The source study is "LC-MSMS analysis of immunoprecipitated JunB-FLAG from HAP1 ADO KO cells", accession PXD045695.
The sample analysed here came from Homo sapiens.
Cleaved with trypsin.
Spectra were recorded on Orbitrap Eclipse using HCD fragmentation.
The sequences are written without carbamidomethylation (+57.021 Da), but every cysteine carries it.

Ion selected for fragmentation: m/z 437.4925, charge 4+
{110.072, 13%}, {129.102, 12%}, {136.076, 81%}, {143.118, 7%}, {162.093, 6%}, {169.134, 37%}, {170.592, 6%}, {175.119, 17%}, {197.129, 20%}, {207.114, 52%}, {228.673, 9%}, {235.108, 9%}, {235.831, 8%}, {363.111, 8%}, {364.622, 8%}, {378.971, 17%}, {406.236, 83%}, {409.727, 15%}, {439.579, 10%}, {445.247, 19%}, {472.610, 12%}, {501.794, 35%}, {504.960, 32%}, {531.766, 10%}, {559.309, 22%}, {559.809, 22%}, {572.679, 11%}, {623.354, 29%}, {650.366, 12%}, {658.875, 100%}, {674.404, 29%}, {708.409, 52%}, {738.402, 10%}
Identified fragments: 175.119 (y1), 409.727 (y7 2+), 445.247 (y8 2+), 501.794 (y9 2+), 559.309 (y10 2+), 623.354 (y11 2+), 658.875 (y12 2+), 439.579 (y12 3+), 708.409 (y13 2+), 472.610 (y13 3+), 504.960 (y14 3+), 378.971 (y14 4+), 235.108 (b2), 650.366 (y12-NH3 2+), 207.114 (a2), 169.134 (internal PV-CO), 197.129 (internal PV), 136.076 (Imm-Y), 559.809 (y10 2+ 13C)
Peptide matches:
1. YAPVAKDLASRDVVSR (near certain)
PTMs: none | Elemental formula: C76H127N23O24 | Explained intensity: 73% | From protein: Succinate dehydrogenase [ubiquinone] flavoprotein subunit, mitochondrial (SDHA, P31040) | Location: 330-345